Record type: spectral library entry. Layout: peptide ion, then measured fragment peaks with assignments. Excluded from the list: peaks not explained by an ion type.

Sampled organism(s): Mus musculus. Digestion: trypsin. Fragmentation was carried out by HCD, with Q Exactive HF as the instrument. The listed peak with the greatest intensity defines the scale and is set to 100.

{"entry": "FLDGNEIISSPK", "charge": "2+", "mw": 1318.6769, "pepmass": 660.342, "data": [[120.080, 100, "immonium F"], [129.102, 18, "y1-H2O+"], [130.086, 7, "y1-NH3+"], [147.112, 15, "y1+"], [233.163, 54, "a2+"], [244.164, 19, "y2+"], [261.158, 10, "b2+"], [331.196, 7, "y3+"], [416.140, 5, "int(DGNE)"], [418.228, 11, "y4+"], [531.311, 10, "y5+"], [644.396, 6, "y6+"], [773.438, 5, "y7+"], [944.502, 15, "y9+"], [1059.526, 40, "y10+"], [1172.610, 4, "y11+"]]}
Reliability: 99%

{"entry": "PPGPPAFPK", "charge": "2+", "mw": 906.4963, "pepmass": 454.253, "data": [[120.080, 38, "immonium F"], [127.086, 13, "int(PG-CO)"], [129.102, 30, "y1-H2O+"], [130.086, 7, "y1-NH3+"], [147.112, 22, "y1+"], [155.081, 28, "int(PG)"], [167.117, 7, "a2+"], [195.112, 9, "b2+"], [217.132, 2, "int(FP-CO)"], [226.154, 26, "y2-H2O+"], [227.137, 4, "y2-NH3+"], [244.164, 100, "y2+"], [245.127, 2, "int(FP)"], [252.133, 12, "b3+"], [266.148, 5, "int(PPA)"], [316.164, 2, "int(PAF)"], [323.170, 7, "int(GPPA)"], [328.690, 40, "y6++"], [349.186, 6, "b4+"], [391.232, 10, "y3+"], [405.727, 80, "y8++"], [413.216, 13, "int(PPAF)"], [420.222, 14, "int(PGPPA)"], [462.270, 2, "y4+"], [489.279, 13, "a6+"], [517.275, 36, "b6+"], [559.321, 20, "y5+"], [567.290, 47, "int(PGPPAF)"], [636.348, 50, "a7+"], [656.374, 39, "y6+"], [664.343, 72, "b7+"], [713.395, 49, "y7+"], [810.448, 73, "y8+"]]}
Reliability: 99%